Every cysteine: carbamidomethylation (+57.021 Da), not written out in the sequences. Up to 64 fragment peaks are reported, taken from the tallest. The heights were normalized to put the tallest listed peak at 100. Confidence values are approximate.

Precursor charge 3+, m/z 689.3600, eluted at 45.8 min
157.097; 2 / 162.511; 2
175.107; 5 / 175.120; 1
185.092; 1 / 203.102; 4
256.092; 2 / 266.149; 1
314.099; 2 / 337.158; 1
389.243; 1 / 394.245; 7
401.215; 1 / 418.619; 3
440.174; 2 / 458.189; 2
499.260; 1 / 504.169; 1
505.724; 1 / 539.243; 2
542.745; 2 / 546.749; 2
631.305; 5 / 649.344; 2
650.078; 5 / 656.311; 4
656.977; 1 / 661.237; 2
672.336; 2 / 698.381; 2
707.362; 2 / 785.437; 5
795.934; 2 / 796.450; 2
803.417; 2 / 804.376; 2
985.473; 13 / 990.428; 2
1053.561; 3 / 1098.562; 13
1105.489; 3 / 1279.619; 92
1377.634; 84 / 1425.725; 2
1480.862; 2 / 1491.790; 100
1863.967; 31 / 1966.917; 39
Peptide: TTGSEVPPAKPSEPEVALEK (probable)
Theoretical neutral mass: 2065.0579 Da
Explained intensity: 37%
Bond coverage: 7 of 19
Ion assignments: 175.107: a(2), 185.092: b(2)-H2O, 203.102: b(2), 266.149: internal PPA, 389.243: y(3), 394.245: internal PPAK, 458.189: b(5)-H2O, 649.344: y(12)++, 785.437: y(7), 795.934: y(15)++, 1098.562: y(10), 1491.790: y(14), 1863.967: y(18)

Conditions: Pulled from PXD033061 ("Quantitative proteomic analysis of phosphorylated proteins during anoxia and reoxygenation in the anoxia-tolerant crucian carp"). The sample was taken from Carassius carassius. Recorded for this sample: material: brain; extract: phosphopeptides (TiO2 enrichment). The proteins were cleaved with trypsin. What were the spectra measured on? Q Exactive.